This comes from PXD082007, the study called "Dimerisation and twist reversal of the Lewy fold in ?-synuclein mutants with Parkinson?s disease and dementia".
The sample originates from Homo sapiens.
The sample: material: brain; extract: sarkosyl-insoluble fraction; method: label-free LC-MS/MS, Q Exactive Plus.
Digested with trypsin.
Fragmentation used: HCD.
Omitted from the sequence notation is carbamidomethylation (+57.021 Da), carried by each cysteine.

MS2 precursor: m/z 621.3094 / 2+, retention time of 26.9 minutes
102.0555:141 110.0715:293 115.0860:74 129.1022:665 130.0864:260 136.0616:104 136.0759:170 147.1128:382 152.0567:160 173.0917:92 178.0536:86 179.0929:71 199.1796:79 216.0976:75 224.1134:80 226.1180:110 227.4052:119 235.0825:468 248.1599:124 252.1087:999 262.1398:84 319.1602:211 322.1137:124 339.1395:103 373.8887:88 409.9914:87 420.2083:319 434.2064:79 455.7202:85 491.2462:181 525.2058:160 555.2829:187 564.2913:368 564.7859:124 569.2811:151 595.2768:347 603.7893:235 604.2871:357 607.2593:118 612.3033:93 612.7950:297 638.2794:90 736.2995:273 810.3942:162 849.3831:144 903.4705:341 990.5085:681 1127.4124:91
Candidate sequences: {"NHSGELLATGDK": "99%"}
Formula: C51H84N16O20; Mass error: -0.4 ppm; Bonds covered: 9 of 11; Source protein: Serine/threonine-protein phosphatase 2A 55 kDa regulatory subunit B alpha isoform (PPP2R2A, P63151); Observed mass: 1240.604 Da; Peptide ends: one end was not made by the enzyme; Stretches of unproven order: G4-E5
Peaks accounted for:
  147.1128 y(1) +K
  262.1398 y(2) +D
  319.1602 y(3) +G
  420.2083 y(4) +T
  491.2462 y(5) +A
  903.4705 y(9)
  990.5085 y(10) +S
  564.2913 y(11)++ +H
  252.1087 b(2) +NH
  339.1395 b(3) +S
  525.2058 b(5) +GE
  129.1022 y(1)-H2O
  130.0864 y(1)-NH3
  555.2829 y(11)-H2O++
  235.0825 b(2)-NH3
  322.1137 b(3)-NH3
  224.1134 a(2)
  612.3033 p-H2O++
  612.7950 p-NH3++
  173.0917 internal AT
  102.0555 imm(E)
  110.0715 imm(H)